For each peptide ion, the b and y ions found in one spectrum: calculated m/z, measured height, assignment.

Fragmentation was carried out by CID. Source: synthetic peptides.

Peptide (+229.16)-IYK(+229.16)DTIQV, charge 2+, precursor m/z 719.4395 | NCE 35
[246.145, 10] y2;[343.254, 80] b1;
[489.805, 940] b4++;[506.318, 30] b2;
[540.329, 420] b5++;[575.304, 70] y5;
[596.871, 550] b6++;[660.900, 1000] b7++;
[863.576, 20] b3;[932.561, 40] y6;
[978.602, 60] b4;[1079.650, 40] b5;
[1095.625, 180] y7;[1192.734, 100] b6

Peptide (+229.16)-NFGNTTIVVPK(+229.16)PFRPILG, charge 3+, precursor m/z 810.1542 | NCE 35
[344.213, 60] b1;[399.260, 20] y4;
[491.282, 60] b2;[548.303, 70] b3;
[555.361, 30] y5;[578.874, 40] y8++;
[627.400, 1000] y9++;[662.346, 160] b4;
[676.934, 490] y10++;[702.430, 50] y6;
[726.469, 130] y11++;[763.394, 130] b5;
[783.011, 160] y12++;[799.482, 150] y7;
[815.490, 30] b11++;[833.534, 10] y13++;
[864.441, 240] b6;[884.058, 40] y14++;
[937.551, 60] b13++;[941.080, 20] y15++;
[969.591, 90] y16++;[977.525, 290] b7;
[1015.601, 50] b14++;[1043.125, 90] y17++;
[1064.128, 10] b15++;[1076.594, 330] b8;
[1120.670, 20] b16++;[1156.740, 40] y8;
[1175.662, 240] b9;[1253.793, 820] y9;
[1352.862, 130] y10;[1451.930, 60] y11

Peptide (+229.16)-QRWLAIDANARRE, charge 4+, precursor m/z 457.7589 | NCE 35
[230.635, 40] y3++;[257.669, 50] b2++;
[304.162, 10] y2;[315.502, 20] y8+++;
[350.708, 20] b3++;[358.229, 510] b1;
[407.250, 50] b4++;[416.207, 30] y7++;
[438.902, 40] y11+++;[442.769, 70] b5++;
[472.749, 30] y8++;[490.936, 10] y12+++;
[499.311, 50] b6++;[508.268, 150] y9++;
[508.958, 30] b11+++;[514.330, 60] b2;
[556.824, 1000] b7++;[560.992, 20] b12+++;
[564.810, 60] y10++;[592.343, 50] b8++;
[649.364, 20] b9++;[657.849, 70] y11++;
[684.883, 10] b10++

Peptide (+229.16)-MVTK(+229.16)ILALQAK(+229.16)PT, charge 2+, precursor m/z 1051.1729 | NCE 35
[460.279, 10] b2;[574.376, 10] y3;
[645.413, 30] y4;[728.970, 20] b9++;
[773.472, 40] y5;[821.537, 20] y11++;
[871.071, 30] y12++;[886.556, 40] y6;
[918.585, 60] b4;[943.117, 1000] b11++;
[957.593, 50] y7;[991.644, 40] b12++;
[1031.669, 50] b5;[1070.677, 30] y8;
[1144.753, 80] b6;[1183.761, 30] y9;
[1215.790, 80] b7;[1328.874, 70] b8;
[1456.933, 50] b9;[1527.970, 50] b10;
[1642.067, 10] y11

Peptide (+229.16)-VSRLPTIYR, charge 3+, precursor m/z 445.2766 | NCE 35
[175.119, 270] y1;[286.690, 1000] b3++;
[325.187, 317] y5++;[329.239, 302] b1;
[338.182, 111] y2;[343.232, 143] b4++;
[381.729, 32] y6++;[391.758, 32] b5++;
[416.271, 190] b2;[451.266, 175] y3;
[498.824, 571] b7++;[503.296, 222] y8++;
[552.314, 397] y4;[572.372, 48] b3;
[580.355, 857] b8++;[649.367, 762] y5;
[762.451, 190] y6;[883.556, 16] b6;
[996.640, 32] b7

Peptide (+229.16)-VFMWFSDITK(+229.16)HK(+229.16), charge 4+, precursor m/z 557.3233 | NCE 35
[257.171, 70] y2++;[290.869, 30] y3+++;
[324.552, 70] y4+++;[329.239, 20] b1;
[362.246, 270] y5+++;[376.276, 160] y1;
[400.589, 60] y6+++;[429.599, 260] y7+++;
[435.800, 260] y3++;[476.307, 110] b2;
[478.622, 330] y8+++;[486.324, 750] y4++;
[513.335, 360] y2;[540.648, 50] y9+++;
[542.866, 190] y5++;[600.379, 330] y6++;
[607.348, 420] b3;[617.672, 80] b11+++;
[633.352, 20] y11+++;[643.895, 1000] y7++;
[717.429, 590] y8++;[793.427, 550] b4;
[810.469, 70] y9++;[857.476, 110] b10++;
[940.495, 160] b5;[1027.527, 20] b6;
[1142.554, 140] b7

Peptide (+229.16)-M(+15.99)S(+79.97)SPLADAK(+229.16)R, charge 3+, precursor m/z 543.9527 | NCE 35
[175.119, 90] y1;[266.692, 10] y2++;
[302.211, 1000] y3++;[359.724, 70] y4++;
[377.206, 50] b1;[395.243, 50] y5++;
[451.785, 50] y6++;[500.311, 330] y7++;
[532.377, 70] y2;[603.414, 40] y3;
[627.326, 60] y9++;[631.236, 10] b3;
[718.441, 20] y4;[728.289, 90] b4;
[789.478, 10] y5;[841.373, 20] b5;
[912.410, 100] b6;[1027.437, 130] b7